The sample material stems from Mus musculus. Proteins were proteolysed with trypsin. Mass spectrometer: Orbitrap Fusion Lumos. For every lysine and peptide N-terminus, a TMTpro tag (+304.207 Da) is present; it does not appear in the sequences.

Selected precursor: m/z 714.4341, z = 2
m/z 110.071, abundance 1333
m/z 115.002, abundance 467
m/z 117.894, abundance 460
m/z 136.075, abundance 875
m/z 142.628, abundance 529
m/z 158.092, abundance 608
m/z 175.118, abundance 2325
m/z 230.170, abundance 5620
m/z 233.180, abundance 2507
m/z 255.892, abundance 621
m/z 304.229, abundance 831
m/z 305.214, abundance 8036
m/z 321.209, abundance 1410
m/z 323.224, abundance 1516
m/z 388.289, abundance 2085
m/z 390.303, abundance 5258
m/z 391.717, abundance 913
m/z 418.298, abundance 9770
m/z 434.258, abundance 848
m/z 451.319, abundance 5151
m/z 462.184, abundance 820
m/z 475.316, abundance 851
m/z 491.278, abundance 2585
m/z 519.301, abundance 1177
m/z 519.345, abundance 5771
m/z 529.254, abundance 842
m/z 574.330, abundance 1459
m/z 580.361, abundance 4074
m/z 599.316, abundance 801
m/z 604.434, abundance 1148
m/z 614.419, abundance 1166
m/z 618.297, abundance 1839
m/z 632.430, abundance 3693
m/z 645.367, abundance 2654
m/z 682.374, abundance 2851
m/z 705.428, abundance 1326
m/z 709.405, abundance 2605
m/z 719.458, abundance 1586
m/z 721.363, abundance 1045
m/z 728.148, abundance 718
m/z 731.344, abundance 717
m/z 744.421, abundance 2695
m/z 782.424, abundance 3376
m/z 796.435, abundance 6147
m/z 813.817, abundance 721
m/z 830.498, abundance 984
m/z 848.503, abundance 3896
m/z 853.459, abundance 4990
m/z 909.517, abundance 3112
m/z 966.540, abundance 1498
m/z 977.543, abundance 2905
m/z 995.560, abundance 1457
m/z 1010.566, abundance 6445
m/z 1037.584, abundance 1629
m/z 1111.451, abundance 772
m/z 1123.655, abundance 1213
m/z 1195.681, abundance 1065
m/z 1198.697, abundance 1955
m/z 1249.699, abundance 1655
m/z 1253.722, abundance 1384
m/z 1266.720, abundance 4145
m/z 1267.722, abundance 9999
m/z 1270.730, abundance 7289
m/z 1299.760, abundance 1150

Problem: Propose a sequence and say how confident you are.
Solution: LTLSEEK 99%

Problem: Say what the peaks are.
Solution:
- b1, 418.298
- tag ion, 305.214
- y6, 1010.566
- y4, 796.435
- b2, 519.345
- a1, 390.303
- y1, 451.319
- y2, 580.361
- b5, 848.503
- b3, 632.430
- y5, 909.517
- b6, 977.543
- y3, 709.405
- b4, 719.458
- precursor-H2O²⁺, 705.428
- b3-H2O, 614.419
- a3, 604.434
- b5-H2O, 830.498

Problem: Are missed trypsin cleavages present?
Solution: Missed cleavages: none.

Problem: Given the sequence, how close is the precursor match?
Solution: The computed m/z is 714.4337; the error is therefore +0.6 ppm.